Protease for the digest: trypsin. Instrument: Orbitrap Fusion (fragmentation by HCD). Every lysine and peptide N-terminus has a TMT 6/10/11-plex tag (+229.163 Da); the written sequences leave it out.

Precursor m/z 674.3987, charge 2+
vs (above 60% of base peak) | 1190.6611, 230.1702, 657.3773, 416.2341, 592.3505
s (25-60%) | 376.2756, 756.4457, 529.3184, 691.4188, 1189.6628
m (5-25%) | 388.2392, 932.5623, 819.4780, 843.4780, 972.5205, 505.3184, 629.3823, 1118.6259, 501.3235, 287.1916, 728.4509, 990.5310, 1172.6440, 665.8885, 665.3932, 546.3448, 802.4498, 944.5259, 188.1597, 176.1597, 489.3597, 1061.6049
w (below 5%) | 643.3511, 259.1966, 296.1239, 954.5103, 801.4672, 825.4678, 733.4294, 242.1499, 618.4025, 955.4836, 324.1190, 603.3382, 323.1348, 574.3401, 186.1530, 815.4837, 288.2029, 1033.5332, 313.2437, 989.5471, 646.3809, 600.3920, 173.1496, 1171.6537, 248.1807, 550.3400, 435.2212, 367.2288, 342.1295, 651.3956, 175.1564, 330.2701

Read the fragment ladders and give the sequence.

Precursor at m/z 674.3987 and 2+, hence neutral mass 1346.783 Da.

The y series is read from the C-terminus and starts from water plus a proton (19.018):
y1 376.2756: +357.2578 = K(+229.16)
y2 505.3184: +129.0428 = E
y3 592.3505: +87.0321 = S
y4 691.4188: +99.0683 = V
y5 819.4780: +128.0592 = Q
y6 932.5623: +113.0843 = L/I
y7 1061.6049: +129.0426 = E
From the final y ion to the full peptide (MH+): 286.19 = G with the terminal +229.16

b ions: N-terminus first, starting mass one proton (1.007):
b1 287.1916: +286.1843 = G with the terminal +229.16
b2 416.2341: +129.0425 = E
b3 529.3184: +113.0843 = L/I
b4 657.3773: +128.0589 = Q
b5 756.4457: +99.0684 = V
b6 843.4780: +87.0323 = S
b7 972.5205: +129.0425 = E
Subtract the last b ion from the whole peptide (MH+, less water): 357.26 = K(+229.16)

Answer: the peptide is GELQVSEK, with calculated mass 1346.781 Da. Caveat: nothing in these steps tells L from I.

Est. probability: 0.99
Fragment matches:
y1: 376.2756
y2: 505.3184
y3: 592.3505
y4: 691.4188
y5: 819.4780
y6: 932.5623
y7: 1061.6049
b1: 287.1916
b2: 416.2341
b3: 529.3184
b4: 657.3773
b5: 756.4457
b6: 843.4780
b7: 972.5205
y3-18: 574.3401
y5-18: 801.4672
y5-17: 802.4498
b6-18: 825.4678
b7-18: 954.5103
a1: 259.1966
a2: 388.2392
a3: 501.3235
a4: 629.3823
a5: 728.4509
a6: 815.4837
a7: 944.5259
precursor-18^2: 665.3932
precursor-17^2: 665.8885
internal LQ: 242.1499
cleaved tag: 230.1702